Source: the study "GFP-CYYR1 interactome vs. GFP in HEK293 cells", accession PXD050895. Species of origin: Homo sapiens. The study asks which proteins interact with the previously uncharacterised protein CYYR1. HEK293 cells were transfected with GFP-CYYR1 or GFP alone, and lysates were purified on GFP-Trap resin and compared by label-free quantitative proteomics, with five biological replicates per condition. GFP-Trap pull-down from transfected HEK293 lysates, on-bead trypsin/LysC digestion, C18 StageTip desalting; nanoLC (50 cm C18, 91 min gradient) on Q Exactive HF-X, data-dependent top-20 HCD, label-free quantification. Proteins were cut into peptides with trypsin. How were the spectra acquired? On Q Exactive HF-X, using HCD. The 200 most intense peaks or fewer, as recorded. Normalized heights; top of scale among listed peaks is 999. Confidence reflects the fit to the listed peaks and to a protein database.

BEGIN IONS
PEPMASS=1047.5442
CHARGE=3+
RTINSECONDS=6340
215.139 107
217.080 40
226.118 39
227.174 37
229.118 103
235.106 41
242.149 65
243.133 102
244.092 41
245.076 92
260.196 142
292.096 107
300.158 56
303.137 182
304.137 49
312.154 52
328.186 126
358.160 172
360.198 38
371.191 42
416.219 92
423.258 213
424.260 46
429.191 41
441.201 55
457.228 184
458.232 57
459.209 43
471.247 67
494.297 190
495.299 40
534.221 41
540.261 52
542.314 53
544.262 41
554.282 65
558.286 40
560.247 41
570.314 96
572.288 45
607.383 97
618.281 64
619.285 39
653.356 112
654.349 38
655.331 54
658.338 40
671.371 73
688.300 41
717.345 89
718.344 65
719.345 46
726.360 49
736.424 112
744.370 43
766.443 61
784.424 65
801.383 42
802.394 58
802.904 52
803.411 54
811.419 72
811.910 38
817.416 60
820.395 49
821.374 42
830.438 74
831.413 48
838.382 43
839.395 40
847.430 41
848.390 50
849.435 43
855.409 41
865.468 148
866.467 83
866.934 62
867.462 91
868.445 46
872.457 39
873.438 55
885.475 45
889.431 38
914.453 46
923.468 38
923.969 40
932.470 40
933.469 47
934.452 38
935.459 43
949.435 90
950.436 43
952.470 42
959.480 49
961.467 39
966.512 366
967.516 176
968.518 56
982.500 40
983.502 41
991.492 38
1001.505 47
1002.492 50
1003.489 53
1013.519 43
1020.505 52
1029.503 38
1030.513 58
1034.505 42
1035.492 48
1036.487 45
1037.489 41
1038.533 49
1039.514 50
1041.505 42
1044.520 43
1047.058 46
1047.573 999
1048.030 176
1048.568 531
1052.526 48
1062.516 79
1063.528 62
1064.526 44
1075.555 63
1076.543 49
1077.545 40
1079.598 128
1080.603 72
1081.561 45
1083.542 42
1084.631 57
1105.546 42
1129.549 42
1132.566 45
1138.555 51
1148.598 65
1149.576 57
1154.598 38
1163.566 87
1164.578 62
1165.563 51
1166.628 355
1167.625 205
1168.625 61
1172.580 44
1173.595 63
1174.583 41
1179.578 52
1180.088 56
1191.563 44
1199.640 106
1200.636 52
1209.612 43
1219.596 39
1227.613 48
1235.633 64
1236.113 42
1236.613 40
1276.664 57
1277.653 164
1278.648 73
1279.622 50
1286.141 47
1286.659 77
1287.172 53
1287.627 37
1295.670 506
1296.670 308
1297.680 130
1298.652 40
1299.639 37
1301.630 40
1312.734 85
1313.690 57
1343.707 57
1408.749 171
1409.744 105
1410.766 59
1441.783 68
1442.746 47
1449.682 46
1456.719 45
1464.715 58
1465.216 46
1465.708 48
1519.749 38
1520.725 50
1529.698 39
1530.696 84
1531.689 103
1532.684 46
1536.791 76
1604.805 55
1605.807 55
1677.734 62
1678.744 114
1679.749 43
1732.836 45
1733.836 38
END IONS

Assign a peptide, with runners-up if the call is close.
VLDELTLTKADLEM(diox)QIESLTEELAYLK, 90%

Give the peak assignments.
ion	m/z
internal-LT	215.139
internal-ES	217.080
internal-LD	229.118
internal-AY	235.106
internal-QI	242.149
internal-EL	243.133
internal-DE	245.076
y2	260.196
internal-M(diox)Q	292.096
b3	328.186
internal-LDE	358.160
y6-NH3 2+	360.198
internal-QIE	371.191
y3	423.258
y3 13C	424.260
b4	457.228
b4 13C	458.232
internal-DELT	459.209
internal-LDEL	471.247
y4	494.297
y4 13C	495.299
internal-LEM(diox)Q	534.221
a5	542.314
b5	570.314
y5	607.383
b6-H2O	653.356
y6	736.424
b7-H2O	766.443
y7	865.468
y7 13C	866.467
b15 2+	866.934
b16 2+	923.468
b16 2+ 13C	923.969
y8	966.512
y8 13C	967.516
y8 13C2	968.518
y9	1079.598
y9 13C	1080.603
b10	1084.631
y10	1166.628
y10 13C	1167.625
y10 13C2	1168.625
b11	1199.640
b11 13C	1200.636
y21 2+	1235.633
y11-H2O	1277.653
y11-H2O 13C	1278.648
y22 2+	1286.141
y11	1295.670
y11 13C	1296.670
y11 13C2	1297.680
b12	1312.734
y12	1408.749
y12 13C	1409.744
b13	1441.783
y25 2+	1464.715
y25 2+ 13C	1465.216
y25 2+ 13C2	1465.708
y13	1536.791
b14	1604.805
b14 13C	1605.807

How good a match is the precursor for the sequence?
From the calculated m/z, 1047.5439, an error of +0.3 ppm follows.

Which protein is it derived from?
Keratin, type I cytoskeletal 10 (KRT10, P13645), residues 258 to 284.

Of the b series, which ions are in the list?
b3, b4, b5, b10, b11, b12, b13, b14, b15 and b16.